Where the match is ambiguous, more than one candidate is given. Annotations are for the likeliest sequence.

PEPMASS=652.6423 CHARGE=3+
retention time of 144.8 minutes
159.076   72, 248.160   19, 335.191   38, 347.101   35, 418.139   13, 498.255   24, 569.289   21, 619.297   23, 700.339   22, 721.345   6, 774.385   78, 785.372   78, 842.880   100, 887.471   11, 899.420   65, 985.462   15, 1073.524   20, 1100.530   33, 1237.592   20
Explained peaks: 248.16: y2, 335.19: y3, 498.26: y4, 569.29: y5, 700.34: y6, 1100.53: y10, 1237.59: y11, 619.30: y11++, 721.35: y13++, 785.37: y15++, 842.88: y16++, 899.42: y17++, 159.08: b2
Match: SALDGAGFHDTAIMAYSTK - 99%
Modified residues: none | Elemental formula: C85H130N22O29S | Calculated monoisotopic mass: 1954.9095 Da | Error: -2.3 ppm | Explained intensity: 75% | Backbone bonds with an ion: 11 of 18 | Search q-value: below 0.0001 | Protein: Delta-aminolevulinic acid dehydratase (hemB, Q88IT6) | Location: 179-197 | Precursor neutral mass: 1954.905 Da
Probable second peptide in the scan: AC[Carbamidomethyl]DAIGIEGWGR, 2+, precursor 652.80. Ions: 347.10: b3, 418.14: b4, 774.39: y7, 887.47: y8

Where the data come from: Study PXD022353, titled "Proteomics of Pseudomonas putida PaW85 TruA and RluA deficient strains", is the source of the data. organism=Pseudomonas putida KT2440. The sample: strain: PaW85 (KT2440 isogenic); material: whole cells; genotype: rluA deletion; medium: M9 glucose + casamino acids; time: mid-log phase. Proteins were proteolysed with trypsin. The mass spectrometer used for acquisition was LTQ Orbitrap XL.